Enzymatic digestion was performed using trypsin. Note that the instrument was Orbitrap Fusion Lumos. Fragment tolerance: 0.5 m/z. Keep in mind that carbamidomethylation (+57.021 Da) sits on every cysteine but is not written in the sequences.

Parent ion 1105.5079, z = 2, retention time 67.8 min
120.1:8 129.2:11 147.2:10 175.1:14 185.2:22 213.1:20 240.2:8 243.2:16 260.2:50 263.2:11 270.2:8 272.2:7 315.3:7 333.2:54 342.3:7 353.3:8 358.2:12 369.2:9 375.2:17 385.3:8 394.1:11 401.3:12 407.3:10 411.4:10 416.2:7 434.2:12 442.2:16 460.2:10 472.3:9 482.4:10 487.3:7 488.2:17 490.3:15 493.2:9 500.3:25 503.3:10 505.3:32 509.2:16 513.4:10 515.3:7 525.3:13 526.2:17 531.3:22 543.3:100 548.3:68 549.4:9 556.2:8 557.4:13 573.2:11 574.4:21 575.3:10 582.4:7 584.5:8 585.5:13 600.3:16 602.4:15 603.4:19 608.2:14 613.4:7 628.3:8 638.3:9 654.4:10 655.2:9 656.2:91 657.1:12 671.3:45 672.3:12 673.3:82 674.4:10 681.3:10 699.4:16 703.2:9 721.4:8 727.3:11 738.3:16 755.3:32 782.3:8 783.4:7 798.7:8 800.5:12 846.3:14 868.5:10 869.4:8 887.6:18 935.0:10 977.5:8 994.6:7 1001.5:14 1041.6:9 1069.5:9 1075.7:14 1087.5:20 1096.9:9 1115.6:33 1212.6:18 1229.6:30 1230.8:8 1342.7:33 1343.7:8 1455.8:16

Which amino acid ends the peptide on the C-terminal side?
The residue is glutamine (Q).

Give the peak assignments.
y1 at 147.2 | y2 at 260.2 | y3 at 375.2 | y4 at 490.3 | y5 at 603.4 | y8 at 846.3 | y11 at 1212.6 | y12^2+ at 671.3 | y18^2+ at 935.0 | b2 at 213.1 | b3 at 342.3 | b5 at 500.3 | b6 at 613.4 | y1-H2O at 129.2 | y2-NH3 at 243.2 | y3-NH3 at 358.2 | b4-H2O at 411.4 | a2 at 185.2 | a4 at 401.3 | a5 at 472.3

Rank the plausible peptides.
VLESAIANAEHNDGADIDDLQ
P(correct): 98%